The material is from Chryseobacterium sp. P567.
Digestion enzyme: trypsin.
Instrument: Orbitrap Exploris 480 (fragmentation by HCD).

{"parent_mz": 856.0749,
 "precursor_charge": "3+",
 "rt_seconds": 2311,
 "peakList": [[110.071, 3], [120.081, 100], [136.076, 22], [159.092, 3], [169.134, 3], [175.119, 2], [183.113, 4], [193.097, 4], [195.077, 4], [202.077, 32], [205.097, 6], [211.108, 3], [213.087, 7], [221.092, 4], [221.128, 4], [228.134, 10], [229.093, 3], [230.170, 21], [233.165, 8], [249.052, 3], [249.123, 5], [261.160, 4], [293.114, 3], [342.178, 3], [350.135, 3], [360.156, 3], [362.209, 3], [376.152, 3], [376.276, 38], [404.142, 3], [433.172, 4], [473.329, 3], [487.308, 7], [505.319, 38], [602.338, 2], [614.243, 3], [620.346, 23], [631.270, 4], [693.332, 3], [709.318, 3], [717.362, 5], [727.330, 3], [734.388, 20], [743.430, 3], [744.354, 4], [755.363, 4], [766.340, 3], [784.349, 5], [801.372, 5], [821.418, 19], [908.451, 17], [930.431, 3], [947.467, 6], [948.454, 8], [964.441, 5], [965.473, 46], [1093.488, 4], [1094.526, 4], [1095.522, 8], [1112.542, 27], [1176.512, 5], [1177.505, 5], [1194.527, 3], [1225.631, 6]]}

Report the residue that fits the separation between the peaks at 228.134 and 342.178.
Delta = 114.044; match: asparagine (N) (residue mass 114.043).

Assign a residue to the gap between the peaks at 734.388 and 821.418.
The distance between the peaks is 87.030, which fits the residue mass of serine (S), 87.032.

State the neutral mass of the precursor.
That works out to 2565.203 Da: (m/z − 1.00728) × 3.

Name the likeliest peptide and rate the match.
LNNSSDLGYETFLFGSSNDEK(tmt) (99%)

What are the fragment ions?
* 376.28 = y1
* 505.32 = y2
* 620.35 = y3
* 734.39 = y4
* 821.42 = y5
* 908.45 = y6
* 965.47 = y7
* 1112.54 = y8
* 1225.63 = y9
* 228.13 = b2
* 342.18 = b3
* 631.27 = b6
* 744.35 = b7
* 801.37 = b8
* 964.44 = b9
* 1093.49 = b10
* 1194.53 = b11
* 487.31 = y2-H2O
* 602.34 = y3-H2O
* 717.36 = y4-NH3
* 947.47 = y7-H2O
* 948.45 = y7-NH3
* 1094.53 = y8-H2O
* 1095.52 = y8-NH3
* 211.11 = b2-NH3
* 614.24 = b6-NH3
* 727.33 = b7-NH3
* 784.35 = b8-NH3
* 1176.51 = b11-H2O
* 1177.51 = b11-NH3
* 193.10 = internal-GY-CO
* 205.10 = internal-FG
* 221.09 = internal-GY
* 221.13 = internal-TF-CO
* 229.09 = internal-NN
* 233.17 = internal-FL-CO
* 249.12 = internal-TF
* 261.16 = internal-FL
* 293.11 = internal-YE
* 350.14 = internal-GYE
* 362.21 = internal-TFL
* 404.14 = internal-NSSD
* 120.08 = imm(F)
* 136.08 = imm(Y)
* 230.17 = tag ion

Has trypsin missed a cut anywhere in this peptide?
None present.